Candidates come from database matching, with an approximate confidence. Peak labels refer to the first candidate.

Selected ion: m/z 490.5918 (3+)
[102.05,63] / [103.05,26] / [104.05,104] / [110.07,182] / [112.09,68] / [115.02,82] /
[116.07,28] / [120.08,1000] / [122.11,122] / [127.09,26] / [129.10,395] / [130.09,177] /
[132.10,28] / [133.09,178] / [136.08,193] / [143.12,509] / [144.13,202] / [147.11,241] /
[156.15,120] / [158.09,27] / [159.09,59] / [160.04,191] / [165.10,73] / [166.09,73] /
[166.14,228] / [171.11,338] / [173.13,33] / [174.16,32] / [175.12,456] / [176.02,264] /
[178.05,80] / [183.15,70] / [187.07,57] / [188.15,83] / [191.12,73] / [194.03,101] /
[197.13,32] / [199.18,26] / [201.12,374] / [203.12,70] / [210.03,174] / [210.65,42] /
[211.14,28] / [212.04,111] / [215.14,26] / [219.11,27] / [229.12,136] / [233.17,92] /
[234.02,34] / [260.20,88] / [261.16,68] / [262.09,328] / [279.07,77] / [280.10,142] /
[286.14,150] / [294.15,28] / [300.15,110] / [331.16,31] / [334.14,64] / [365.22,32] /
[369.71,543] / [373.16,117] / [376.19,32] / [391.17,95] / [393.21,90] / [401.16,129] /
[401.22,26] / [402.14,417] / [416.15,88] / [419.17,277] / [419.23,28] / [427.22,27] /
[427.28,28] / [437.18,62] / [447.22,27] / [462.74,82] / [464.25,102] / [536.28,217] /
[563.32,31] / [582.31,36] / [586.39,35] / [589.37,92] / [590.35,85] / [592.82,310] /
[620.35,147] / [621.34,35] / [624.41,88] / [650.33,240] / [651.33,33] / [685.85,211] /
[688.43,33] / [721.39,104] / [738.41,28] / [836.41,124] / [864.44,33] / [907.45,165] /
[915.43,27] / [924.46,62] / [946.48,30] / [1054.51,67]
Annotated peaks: y1 = 175.12, y5 = 738.41, y5²⁺ = 369.71, y6²⁺ = 427.22, y7²⁺ = 462.74, y8²⁺ = 536.28, y9²⁺ = 592.82, y10²⁺ = 650.33, y11²⁺ = 685.85, b2 = 171.11, b3 = 286.14, y1-NH3 = 158.09, y3-NH3 = 427.28, y4-NH3 = 590.35, y5-NH3 = 721.39, y6-NH3 = 836.41, y7-NH3 = 907.45, y8-NH3 = 1054.51, a2 = 143.12, internal ADL = 300.15, internal FAD = 334.14, internal DLF = 376.19, internal ADLF = 447.22, imm. M = 104.05, imm. R-NH3 = 112.09, imm. F = 120.08, imm. Y = 136.08
Interpretation: VADLFADMYLRR (firm, 99%)
Molecular formula: C66H104N18O18S | Mass error: +2.7 ppm | Intensity explained: 42% | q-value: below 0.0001 | From protein: Rhoptry neck protein RON3 (BN1205_064400, V4YW47) | Taxon: Toxoplasma gondii | Residues whose order the peaks leave open: M8-R11

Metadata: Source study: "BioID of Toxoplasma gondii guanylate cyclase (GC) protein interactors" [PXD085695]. Organism of origin: Toxoplasma gondii RH. Tachyzoites grown in HFF with 160 µM biotin for 18 h, lysed in RIPA; streptavidin magnetic bead capture, stringent washes, on-bead trypsin digestion; nanoLC-MS/MS on CSH C18 (2 h gradient), Q Exactive HF. Recorded for this sample: strain: RH; material: tachyzoites (purified from human foreskin fibroblasts); treatment: biotin 160 µM; time: 18 h; medium: D10 medium on human foreskin fibroblasts; extract: streptavidin pull-down of biotinylated proteins, on-bead trypsin digest. The peptides come from proteins digested with trypsin.